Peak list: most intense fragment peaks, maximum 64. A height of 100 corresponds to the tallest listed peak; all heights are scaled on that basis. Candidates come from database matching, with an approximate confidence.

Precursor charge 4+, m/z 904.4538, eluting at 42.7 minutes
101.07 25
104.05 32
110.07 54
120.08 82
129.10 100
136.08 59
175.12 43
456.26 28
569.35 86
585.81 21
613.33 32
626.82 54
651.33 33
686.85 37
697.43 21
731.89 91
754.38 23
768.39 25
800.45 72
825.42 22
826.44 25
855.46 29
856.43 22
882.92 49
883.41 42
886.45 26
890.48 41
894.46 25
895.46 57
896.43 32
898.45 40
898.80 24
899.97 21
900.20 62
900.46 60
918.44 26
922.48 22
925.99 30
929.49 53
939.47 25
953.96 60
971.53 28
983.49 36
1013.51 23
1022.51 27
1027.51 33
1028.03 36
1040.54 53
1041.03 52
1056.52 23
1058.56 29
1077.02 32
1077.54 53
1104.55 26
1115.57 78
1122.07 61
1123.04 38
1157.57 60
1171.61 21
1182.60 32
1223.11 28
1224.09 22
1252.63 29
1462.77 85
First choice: RDALLKESEQMAYNDAAFVPLHWEPLSWAAR
Confidence: 0.99
Other possibilities: none found
Mods: none
Mass error: +2.3 ppm
Matched intensity: 64%
Bond coverage: 18 of 30
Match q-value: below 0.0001
Protein: Oligopeptide/dipeptide ABC transporter, periplasmic oligopeptide/dipeptide-binding protein (DVU_0169, Q72FP4)
Protein positions: 466-496
Organism: Nitratidesulfovibrio vulgaris
Neutral mass: 3613.786 Da
Order taken from the database: R1-L4, E7-Q10, P20-L21, P25-A30
Labelled peaks: 175.12 [y1], 800.45 [y7], 929.49 [y8], 1115.57 [y9], 1252.63 [y10], 626.82 [y10^2+], 1462.77 [y12], 731.89 [y12^2+], 890.48 [y15^2+], 925.99 [y16^2+], 983.49 [y17^2+], 1040.54 [y18^2+], 1122.07 [y19^2+], 1157.57 [y20^2+], 1223.11 [y21^2+], 456.26 [b4], 569.35 [b5], 697.43 [b6], 585.81 [b10^2+], 651.33 [b11^2+], 686.85 [b12^2+], 768.39 [b13^2+], 825.42 [b14^2+], 882.92 [b15^2+], 918.44 [b16^2+], 953.96 [b17^2+], 1027.51 [b18^2+], 1077.02 [b19^2+], 899.97 [p-18^4+], 900.20 [p-17^4+], 101.07 [imm(Q)], 104.05 [imm(M)], 110.07 [imm(H)], 120.08 [imm(F)], 136.08 [imm(Y)], 900.46 [p-17^4+ M+1]

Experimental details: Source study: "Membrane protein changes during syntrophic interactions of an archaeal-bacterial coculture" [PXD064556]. Organisms in this study: Nitratidesulfovibrio vulgaris str. Hildenborough and Methanococcus maripaludis S2. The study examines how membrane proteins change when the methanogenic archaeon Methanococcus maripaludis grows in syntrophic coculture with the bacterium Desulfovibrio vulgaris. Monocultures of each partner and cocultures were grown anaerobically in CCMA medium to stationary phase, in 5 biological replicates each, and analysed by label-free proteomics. Recorded for this sample: material: whole cells; medium: CCMA medium, anaerobic, 37 °C; time: stationary phase. The digestion used trypsin. Instrument: Orbitrap Exploris 480, HCD.